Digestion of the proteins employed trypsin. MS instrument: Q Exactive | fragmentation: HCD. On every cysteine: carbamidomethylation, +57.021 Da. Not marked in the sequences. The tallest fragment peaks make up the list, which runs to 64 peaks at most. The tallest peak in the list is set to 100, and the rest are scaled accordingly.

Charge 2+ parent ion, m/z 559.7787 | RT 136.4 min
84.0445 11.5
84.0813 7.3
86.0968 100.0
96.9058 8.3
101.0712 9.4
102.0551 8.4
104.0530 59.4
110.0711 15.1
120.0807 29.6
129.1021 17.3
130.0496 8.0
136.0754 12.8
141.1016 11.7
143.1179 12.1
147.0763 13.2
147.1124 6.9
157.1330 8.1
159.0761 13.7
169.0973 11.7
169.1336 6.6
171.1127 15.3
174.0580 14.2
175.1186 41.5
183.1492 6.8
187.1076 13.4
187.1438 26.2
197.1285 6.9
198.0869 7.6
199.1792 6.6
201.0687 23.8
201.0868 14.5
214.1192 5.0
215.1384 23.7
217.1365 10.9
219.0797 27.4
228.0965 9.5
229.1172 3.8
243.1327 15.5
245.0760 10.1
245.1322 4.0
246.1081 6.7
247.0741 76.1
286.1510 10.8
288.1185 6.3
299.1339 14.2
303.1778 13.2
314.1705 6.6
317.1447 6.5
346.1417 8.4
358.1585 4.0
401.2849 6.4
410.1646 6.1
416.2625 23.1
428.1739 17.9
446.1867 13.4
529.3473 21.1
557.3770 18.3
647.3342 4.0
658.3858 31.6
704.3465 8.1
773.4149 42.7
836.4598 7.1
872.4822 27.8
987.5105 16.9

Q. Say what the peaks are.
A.
| m/z | ion |
|---|---|
| 175.1186 | y1 |
| 303.1778 | y2 |
| 416.2625 | y3 |
| 529.3473 | y4 |
| 658.3858 | y5 |
| 773.4149 | y6 |
| 872.4822 | y7 |
| 987.5105 | y8 |
| 247.0741 | b2 |
| 346.1417 | b3 |
| 286.1510 | y2-NH3 |
| 219.0797 | a2 |
| 215.1384 | EL-CO internal |
| 243.1327 | EL internal |
| 245.0760 | DE internal |
| 358.1585 | DEL internal |
| 84.0445 | E-H2O immonium |
| 86.0968 | L/I immonium |
| 101.0712 | Q immonium |
| 102.0551 | E immonium |
| 104.0530 | M immonium |

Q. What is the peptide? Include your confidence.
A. MDVDELLQR
Confidence in the match: very strong
Not ruled out: none

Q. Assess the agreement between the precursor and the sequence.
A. m/z (calc) = 559.7792; error = -0.8 ppm.

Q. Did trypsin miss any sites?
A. Missed cleavages: none.